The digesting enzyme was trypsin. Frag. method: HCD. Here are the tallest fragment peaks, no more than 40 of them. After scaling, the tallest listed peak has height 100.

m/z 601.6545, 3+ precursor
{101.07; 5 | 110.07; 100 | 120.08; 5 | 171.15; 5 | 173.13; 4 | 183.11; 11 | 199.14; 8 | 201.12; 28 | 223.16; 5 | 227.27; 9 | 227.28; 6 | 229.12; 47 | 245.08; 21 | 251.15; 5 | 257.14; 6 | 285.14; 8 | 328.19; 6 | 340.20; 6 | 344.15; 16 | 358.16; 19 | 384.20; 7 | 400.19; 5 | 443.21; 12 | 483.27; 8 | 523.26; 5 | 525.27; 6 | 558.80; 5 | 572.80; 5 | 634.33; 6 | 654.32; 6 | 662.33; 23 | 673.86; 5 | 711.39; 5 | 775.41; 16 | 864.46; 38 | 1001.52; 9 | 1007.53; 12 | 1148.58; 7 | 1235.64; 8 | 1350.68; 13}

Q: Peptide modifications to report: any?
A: Nope.

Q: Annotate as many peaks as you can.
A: 110.07 is imm. H; 229.12 is b2; 864.46 is y8; 201.12 is a2; 662.33 is internal PLGEQH; 245.08 is internal DE; 358.16 is b3; 344.15 is internal DEV; 443.21 is internal DEVV; 1001.52 is y9; 285.14 is internal FH; 199.14 is internal VV; 483.27 is internal VVFH; 384.20 is y7++; 1148.58 is y10; 328.19 is internal EVV; 525.27 is internal PLGEQ; 257.14 is internal FH-CO; 340.20 is y3; 654.32 is y6; 101.07 is imm. Q; 171.15 is internal VV-CO; 673.86 is y12++; 120.08 is imm. F; 251.15 is internal HI; 223.16 is internal HI-CO

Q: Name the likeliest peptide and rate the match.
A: IDEVVVFHPLGEQHIA (0.99)

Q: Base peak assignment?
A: For m/z 110.07, the assignment is imm. H: the immonium ion of histidine.